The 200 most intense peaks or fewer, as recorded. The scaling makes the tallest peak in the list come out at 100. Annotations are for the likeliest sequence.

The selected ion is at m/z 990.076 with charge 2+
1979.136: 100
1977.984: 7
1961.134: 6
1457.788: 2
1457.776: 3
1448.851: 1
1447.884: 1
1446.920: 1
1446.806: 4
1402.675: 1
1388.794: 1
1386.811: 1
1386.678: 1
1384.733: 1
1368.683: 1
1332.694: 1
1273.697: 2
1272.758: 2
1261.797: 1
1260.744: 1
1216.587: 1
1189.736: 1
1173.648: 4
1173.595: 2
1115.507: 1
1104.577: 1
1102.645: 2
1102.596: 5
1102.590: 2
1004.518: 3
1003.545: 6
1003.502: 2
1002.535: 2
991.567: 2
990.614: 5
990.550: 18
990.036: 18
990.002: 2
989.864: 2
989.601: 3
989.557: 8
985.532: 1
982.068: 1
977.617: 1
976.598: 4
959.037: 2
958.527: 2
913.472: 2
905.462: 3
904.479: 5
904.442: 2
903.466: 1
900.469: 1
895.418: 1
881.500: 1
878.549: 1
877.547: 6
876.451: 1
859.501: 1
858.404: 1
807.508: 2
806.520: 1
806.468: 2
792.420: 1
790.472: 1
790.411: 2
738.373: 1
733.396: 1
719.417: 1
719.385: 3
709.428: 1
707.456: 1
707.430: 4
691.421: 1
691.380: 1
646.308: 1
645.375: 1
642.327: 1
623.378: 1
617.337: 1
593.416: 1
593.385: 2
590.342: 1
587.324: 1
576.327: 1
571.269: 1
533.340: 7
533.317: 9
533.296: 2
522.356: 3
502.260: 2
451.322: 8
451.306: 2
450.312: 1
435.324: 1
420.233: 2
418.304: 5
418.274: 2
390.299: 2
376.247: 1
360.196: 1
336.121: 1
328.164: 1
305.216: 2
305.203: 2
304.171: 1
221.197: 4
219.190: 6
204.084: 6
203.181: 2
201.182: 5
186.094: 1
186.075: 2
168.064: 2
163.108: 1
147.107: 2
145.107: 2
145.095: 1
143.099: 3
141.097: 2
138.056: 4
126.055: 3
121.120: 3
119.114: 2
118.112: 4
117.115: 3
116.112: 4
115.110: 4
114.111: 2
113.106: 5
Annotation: 451.322 -> y1; 522.356 -> y2; 593.385 -> y3; 707.430 -> y4; 806.520 -> y5; 877.547 -> y6; 976.598 -> y7; 1189.736 -> y9; 1260.744 -> y10; 1446.806 -> y12; 418.304 -> b1; 533.317 -> b2; 590.342 -> b3; 719.385 -> b4; 790.411 -> b5; 904.479 -> b6; 1003.545 -> b7; 1102.596 -> b8; 1173.648 -> b9; 1457.788 -> b12; 985.532 -> b7-18; 390.299 -> a1; 1979.136 -> p; 113.106 -> tag reporter; 114.111 -> tag reporter; 115.110 -> tag reporter; 116.112 -> tag reporter; 117.115 -> tag reporter; 118.112 -> tag reporter; 119.114 -> tag reporter; 121.120 -> tag reporter; 878.549 -> y6 isotope
Candidate sequences:
* (itraq8)-IN(deam)GEANVVAVNAAK(itraq8) (confidence 99%)
Modified residues: an iTRAQ 8-plex tag on the N-terminus, deamidation on N2 and an iTRAQ 8-plex tag on K14 | Monoisotopic mass: 1978.1309 Da | Bond coverage: 13 of 13 | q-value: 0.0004 | Protein match: NAD-dependent epimerase/dehydratase domain-containing protein (Ahy_Scaffold1g107400, A0A444WVP5) | Position in protein: 145-158 | Species: Arachis hypogaea | Residues the ladder does not order: none

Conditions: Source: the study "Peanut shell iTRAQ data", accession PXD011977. Sample from Arachis hypogaea. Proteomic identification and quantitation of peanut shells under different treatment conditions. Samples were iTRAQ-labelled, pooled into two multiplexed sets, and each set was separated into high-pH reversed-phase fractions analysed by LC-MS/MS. Proteins were subjected to digestion with trypsin. Instrument for these spectra: TripleTOF 5600.